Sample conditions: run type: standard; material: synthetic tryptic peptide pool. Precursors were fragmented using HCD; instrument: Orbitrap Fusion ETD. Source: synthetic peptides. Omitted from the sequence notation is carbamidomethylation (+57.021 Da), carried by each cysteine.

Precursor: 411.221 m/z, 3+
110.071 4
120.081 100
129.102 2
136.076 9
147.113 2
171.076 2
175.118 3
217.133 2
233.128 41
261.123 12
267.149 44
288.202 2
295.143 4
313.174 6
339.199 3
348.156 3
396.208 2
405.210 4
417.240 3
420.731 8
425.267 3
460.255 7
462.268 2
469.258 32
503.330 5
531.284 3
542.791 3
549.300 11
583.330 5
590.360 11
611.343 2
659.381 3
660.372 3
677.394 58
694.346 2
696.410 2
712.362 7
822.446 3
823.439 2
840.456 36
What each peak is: 147.113 [y1] | 503.330 [y4] | 590.360 [y5] | 677.394 [y6] | 339.199 [y6++] | 840.456 [y7] | 420.731 [y7++] | 469.258 [y8++] | 313.174 [y8+++] | 542.791 [y9++] | 295.143 [b2] | 129.102 [y1-H2O] | 659.381 [y6-H2O] | 660.372 [y6-NH3] | 822.446 [y7-H2O] | 460.255 [y8-H2O++] | 267.149 [a2] | 233.128 [internal PY-CO] | 261.123 [internal PY] | 348.156 [internal PYS] | 120.081 [Imm-F] | 136.076 [Imm-Y] | 823.439 [y7-H2O M+1]
Ranked matches:
1) FFPYSSSLRK | near certain
Modifications: none | Molecular formula: C59H86N14O15 | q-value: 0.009 | Residues the ladder does not order: S7-R9